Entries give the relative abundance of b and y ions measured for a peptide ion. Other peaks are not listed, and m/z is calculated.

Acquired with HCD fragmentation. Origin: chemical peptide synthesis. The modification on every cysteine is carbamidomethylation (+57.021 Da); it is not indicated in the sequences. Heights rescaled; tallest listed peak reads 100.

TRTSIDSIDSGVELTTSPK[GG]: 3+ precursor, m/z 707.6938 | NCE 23
261.156 9 y1
358.208 100 y2
359.204 11 b3
381.193 3 b7^2
437.735 2 b8^2
445.241 26 y3
446.236 4 b4
494.769 2 y8^2
495.249 8 b9^2
523.280 2 y9^2
538.765 4 b10^2
546.288 11 y4
559.320 4 b5
566.796 2 y10^2
567.275 6 b11^2
616.810 9 b12^2
624.309 2 y11^2
647.336 17 y5
674.347 7 b6
681.331 22 b13^2
724.367 2 y13^2
737.873 10 b14^2
760.420 13 y6
761.379 16 b7
788.397 11 b15^2
838.921 1 b16^2
874.463 12 b8
882.437 4 b17^2
889.463 27 y7
988.531 5 y8
989.490 11 b9
1045.552 7 y9
1076.522 4 b10
1132.584 6 y10
1133.543 18 b11
1232.612 7 b12
1247.611 9 y11
1361.654 5 b13
1474.738 1 b14

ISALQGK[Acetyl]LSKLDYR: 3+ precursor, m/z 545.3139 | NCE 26
201.123 10 b2
272.160 4 b3
338.182 22 y2
385.245 1 b4
453.209 1 y3
532.809 1 y8^2
561.319 15 y9^2
566.293 2 y4
625.349 25 y10^2
648.880 1 b12^2
681.891 24 y11^2
717.409 66 y12^2
760.925 100 y13^2
781.420 3 y6
894.504 3 y7
1121.631 3 y9

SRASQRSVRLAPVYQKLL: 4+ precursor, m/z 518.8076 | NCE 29
132.102 7 y1
245.186 12 y2
343.528 1 b9^3
373.281 2 y3
404.902 2 b11^3
470.276 10 b13^3
524.630 32 b14^3
567.317 59 b15^3
610.015 100 b16^3
647.710 6 b17^3
664.403 2 y5
704.910 2 b13^2
786.442 4 b14^2
850.471 5 b15^2

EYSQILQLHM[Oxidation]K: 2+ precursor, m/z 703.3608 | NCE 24
147.113 10 y1
293.113 21 b2
294.148 40 y2
380.145 7 b3
393.221 1 y6^2
431.207 43 y3
449.763 2 y7^2
508.204 22 b4
513.792 10 y8^2
544.291 34 y4
557.308 76 y9^2
621.288 30 b5
638.840 21 y10^2
672.350 51 y5
734.372 13 b6
785.434 100 y6
862.430 8 b7
898.518 39 y7
975.515 10 b8
1026.576 12 y8
1112.573 15 b9
1113.609 33 y9
1259.609 4 b10